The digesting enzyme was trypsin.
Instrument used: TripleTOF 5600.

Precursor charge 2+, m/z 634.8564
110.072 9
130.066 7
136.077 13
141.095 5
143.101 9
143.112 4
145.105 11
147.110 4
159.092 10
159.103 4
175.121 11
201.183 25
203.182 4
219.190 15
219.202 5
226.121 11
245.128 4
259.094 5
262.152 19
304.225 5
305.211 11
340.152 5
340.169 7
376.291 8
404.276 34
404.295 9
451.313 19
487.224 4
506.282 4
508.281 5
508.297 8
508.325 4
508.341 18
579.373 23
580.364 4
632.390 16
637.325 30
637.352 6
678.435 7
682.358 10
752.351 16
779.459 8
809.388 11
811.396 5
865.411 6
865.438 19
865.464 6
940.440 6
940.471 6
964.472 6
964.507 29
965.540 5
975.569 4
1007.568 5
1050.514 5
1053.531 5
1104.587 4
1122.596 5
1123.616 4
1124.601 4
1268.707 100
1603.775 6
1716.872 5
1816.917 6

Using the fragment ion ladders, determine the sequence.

The precursor at m/z 634.8564 with charge 2+ has a neutral mass of 1267.698 Da.

y ladder, starting at 19.018 for water plus a proton, read from the C-terminus:
y1 175.121: +156.103 = R
y2 262.152: +87.031 = S
y? 637.325: +375.173 = a gap of unknown composition
y? 752.351: +115.026 = D
y? 865.438: +113.087 = L/I
Between the last y ion and the whole peptide (MH+): 403.27 = V with the terminal +304.21

b series (read from the N-terminus; start 1.007, a proton):
b1 404.276: +403.269 = V with the terminal +304.21
b3 632.390: +228.114 = a gap consistent with D + L/I, or E + V
b4 779.459: +147.069 = F
b6 1007.568: +228.109 = a gap consistent with D + L/I, or E + V, or M + P
Step from the final b ion to the whole peptide (MH+ - H2O): 243.13 = a gap consistent with R + S

That gives [iTRAQ8plex]-VLDF(228.109 Da)SR; these steps do not settle the rest. Mass does not tell L from I, so L stands for either.

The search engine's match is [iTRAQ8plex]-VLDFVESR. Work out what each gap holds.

Gap 228.109 -> VE (228.111)
The whole peptide comes to 1267.708 Da, against 1267.698 measured.

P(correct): 99%
Fragment matches: parent = 1268.707 | b1 = 404.276 | y5 = 637.325 | y7 = 865.438 | y2 = 262.152 | y6 = 752.351 | b3 = 632.390 | intact tag = 305.211 | y1 = 175.121 | b4 = 779.459 | a1 = 376.291 | b6 = 1007.568 | y2-NH3 = 245.128